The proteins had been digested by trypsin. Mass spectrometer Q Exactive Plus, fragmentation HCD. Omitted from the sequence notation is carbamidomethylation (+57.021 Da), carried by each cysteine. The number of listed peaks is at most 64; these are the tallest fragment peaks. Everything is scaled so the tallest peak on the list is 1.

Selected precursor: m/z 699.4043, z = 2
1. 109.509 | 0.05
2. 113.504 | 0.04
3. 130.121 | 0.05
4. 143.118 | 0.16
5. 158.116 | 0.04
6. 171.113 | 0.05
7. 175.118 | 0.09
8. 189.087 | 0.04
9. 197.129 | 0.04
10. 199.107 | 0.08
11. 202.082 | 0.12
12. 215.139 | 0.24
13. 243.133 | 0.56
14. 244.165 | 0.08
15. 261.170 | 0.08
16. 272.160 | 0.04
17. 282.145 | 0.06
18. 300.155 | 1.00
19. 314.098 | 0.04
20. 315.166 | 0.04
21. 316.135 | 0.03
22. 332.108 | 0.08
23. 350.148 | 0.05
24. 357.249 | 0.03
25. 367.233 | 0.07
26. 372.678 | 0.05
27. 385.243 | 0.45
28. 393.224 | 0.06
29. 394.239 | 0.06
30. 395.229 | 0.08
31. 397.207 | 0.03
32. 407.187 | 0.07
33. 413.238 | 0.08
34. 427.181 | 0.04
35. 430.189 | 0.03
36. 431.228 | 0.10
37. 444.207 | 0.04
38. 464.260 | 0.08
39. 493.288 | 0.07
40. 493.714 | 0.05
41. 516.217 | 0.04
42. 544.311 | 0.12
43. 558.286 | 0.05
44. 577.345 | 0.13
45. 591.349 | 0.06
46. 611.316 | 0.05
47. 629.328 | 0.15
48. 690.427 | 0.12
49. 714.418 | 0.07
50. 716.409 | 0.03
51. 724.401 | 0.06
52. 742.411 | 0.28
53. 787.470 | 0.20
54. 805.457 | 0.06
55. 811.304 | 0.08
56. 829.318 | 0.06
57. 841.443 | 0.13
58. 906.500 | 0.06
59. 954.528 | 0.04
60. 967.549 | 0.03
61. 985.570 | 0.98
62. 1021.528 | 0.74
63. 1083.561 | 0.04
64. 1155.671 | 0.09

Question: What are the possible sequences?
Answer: LEGIPTPVYALPK
Conf.: almost certain, 99%

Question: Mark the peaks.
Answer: b3 300.16, y9 985.57, b2 243.13, a4 385.24, a2 215.14, y7 787.47, internal GI-CO 143.12, internal PTPVYA 629.33, internal PVYAL 544.31, internal PVYA 431.23, y11 1155.67, b4-H2O 395.23, internal PT 199.11, y2 244.17, b4 413.24, y9^2 493.29, y7^2 394.24, b3-H2O 282.15, y5 591.35, internal GI 171.11, a3 272.16, internal PV 197.13, internal EGIP 397.21, y3 357.25